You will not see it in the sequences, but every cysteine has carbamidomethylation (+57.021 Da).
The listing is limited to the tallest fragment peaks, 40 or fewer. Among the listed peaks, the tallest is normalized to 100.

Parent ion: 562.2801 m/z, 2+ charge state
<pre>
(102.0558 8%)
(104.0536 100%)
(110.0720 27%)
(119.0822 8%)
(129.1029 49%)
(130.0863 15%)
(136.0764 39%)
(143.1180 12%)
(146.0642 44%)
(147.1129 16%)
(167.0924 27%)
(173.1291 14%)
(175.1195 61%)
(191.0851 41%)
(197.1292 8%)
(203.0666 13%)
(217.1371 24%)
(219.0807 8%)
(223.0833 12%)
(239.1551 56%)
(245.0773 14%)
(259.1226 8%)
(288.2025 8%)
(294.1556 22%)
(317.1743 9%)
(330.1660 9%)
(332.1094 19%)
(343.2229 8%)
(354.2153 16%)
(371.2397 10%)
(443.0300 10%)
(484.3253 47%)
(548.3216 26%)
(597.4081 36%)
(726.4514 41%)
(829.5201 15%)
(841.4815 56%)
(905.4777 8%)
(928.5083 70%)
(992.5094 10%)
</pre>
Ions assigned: y1 +R 175.1195, y2 +L 288.2025, y4 +IM(+15.99) 548.3216, y7 +DEI 905.4777, y8 +S 992.5094, b2 +MS 219.0807, y3-CH4SO 371.2397, y4-CH4SO 484.3253, y5-CH4SO 597.4081, y6-CH4SO 726.4514, y7-CH4SO 841.4815, y8-CH4SO 928.5083, a2 191.0851, int. SDE 332.1094, immonium E 102.0558, immonium M 104.0536
Top candidate: MSDEIIM(+15.99)LR (very strong, 99%)
Formula: C46H82N12O16S2
Cleavages seen: 5 of 8
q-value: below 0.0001
From protein: Outer membrane protein (FUT82_11225, A0A0B7GUJ8)
Residues whose order the peaks leave open: D3-I5, I6-M7

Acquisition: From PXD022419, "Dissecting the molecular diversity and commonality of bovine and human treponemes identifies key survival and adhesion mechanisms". Sample conditions: material: cell pellet. The digest was prepared with trypsin. Measured on Q Exactive.